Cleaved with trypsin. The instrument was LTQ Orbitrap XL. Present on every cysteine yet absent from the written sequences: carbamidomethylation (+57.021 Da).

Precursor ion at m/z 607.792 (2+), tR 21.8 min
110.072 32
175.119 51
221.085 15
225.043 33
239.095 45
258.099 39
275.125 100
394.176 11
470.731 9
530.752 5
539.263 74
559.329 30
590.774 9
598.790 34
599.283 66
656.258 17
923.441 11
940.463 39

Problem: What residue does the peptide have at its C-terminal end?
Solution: That is arginine (R).

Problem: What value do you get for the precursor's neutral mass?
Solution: Subtract 1.00728 from the m/z and multiply the result by 2: 1213.569 Da.

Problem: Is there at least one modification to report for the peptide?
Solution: The answer is no.

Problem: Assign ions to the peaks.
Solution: 175.119 = y1 | 559.329 = y4 | 940.463 = y7 | 470.731 = y7²⁺ | 539.263 = y8²⁺ | 275.125 = b2 | 656.258 = b5 | 923.441 = y7-NH3 | 530.752 = y8-NH3²⁺ | 394.176 = b3-H2O | 598.790 = precursor-H2O²⁺ | 599.283 = precursor-NH3²⁺ | 110.072 = immonium H

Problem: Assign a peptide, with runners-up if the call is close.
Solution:
* HHHEDVRER - very high, 98%